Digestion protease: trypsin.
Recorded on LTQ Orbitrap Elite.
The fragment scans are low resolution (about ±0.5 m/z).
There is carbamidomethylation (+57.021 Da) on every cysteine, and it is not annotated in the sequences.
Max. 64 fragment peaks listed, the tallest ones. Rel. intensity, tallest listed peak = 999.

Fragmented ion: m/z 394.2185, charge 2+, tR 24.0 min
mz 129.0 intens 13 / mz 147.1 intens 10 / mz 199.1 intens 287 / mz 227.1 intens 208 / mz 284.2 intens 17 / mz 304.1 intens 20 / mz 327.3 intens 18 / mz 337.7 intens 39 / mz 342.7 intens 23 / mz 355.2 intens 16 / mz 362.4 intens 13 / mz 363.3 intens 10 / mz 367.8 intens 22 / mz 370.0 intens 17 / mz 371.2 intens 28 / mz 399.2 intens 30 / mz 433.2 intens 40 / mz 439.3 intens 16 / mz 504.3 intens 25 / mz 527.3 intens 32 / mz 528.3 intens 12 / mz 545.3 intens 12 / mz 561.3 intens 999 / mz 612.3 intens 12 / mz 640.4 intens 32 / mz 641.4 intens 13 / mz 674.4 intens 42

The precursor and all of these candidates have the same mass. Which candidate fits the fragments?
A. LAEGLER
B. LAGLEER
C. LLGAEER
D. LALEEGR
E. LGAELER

Answer: C
Compare the matched b and y ions: 4 for A, 5 for B, 9 for C, 2 for D and 4 for E.

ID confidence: secure, 99%
Annotated peaks:
m/z 199.1: a2
m/z 227.1: b2
m/z 304.1: y2
m/z 337.7: y6²⁺
m/z 355.2: b4
m/z 433.2: y3
m/z 504.3: y4
m/z 561.3: y5
m/z 674.4: y6